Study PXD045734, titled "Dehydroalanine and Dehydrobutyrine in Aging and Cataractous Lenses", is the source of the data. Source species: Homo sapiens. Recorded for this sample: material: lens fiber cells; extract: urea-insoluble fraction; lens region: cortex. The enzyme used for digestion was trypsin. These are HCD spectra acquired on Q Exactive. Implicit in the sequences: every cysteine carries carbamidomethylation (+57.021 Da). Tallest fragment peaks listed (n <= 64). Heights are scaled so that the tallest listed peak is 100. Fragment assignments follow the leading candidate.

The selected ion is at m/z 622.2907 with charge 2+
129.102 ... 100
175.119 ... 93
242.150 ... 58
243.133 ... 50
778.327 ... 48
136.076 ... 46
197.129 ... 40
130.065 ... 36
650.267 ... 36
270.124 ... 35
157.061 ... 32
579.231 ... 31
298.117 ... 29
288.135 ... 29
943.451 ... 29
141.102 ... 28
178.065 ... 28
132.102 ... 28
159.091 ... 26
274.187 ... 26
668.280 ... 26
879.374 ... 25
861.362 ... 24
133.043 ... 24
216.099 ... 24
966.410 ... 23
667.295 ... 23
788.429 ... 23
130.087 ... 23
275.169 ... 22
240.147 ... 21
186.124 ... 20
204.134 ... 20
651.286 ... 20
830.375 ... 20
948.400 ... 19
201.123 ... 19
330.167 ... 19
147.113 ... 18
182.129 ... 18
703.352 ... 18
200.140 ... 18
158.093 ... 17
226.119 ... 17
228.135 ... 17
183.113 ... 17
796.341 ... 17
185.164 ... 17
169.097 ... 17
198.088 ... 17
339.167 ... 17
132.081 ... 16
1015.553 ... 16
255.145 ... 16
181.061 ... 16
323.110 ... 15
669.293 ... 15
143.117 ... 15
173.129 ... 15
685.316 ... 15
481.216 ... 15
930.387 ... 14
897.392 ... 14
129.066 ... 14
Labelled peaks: 132.10: y1+, 159.09: Imm-W, 242.15: y2-H2O+, 243.13: y2-NH3+, 288.14: a2+, 298.12: b2-H2O+, 330.17: y3-NH3+, 579.23: b5-H2O+, 650.27: b6-H2O+, 668.28: b6+, 778.33: b7-H2O+, 796.34: b7+, 879.37: b8-H2O+, 897.39: b8+, 966.41: b9-H2O+
Peptide candidates:
* EWGSHAQTSQI: 90%
PTMs: none; Formula: C53H78N16O19; Mass error: +3.2 ppm; Matched intensity: 28%; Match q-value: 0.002; Organism: Homo sapiens; Observed mass: 1242.567 Da; Specificity: one end was not made by the enzyme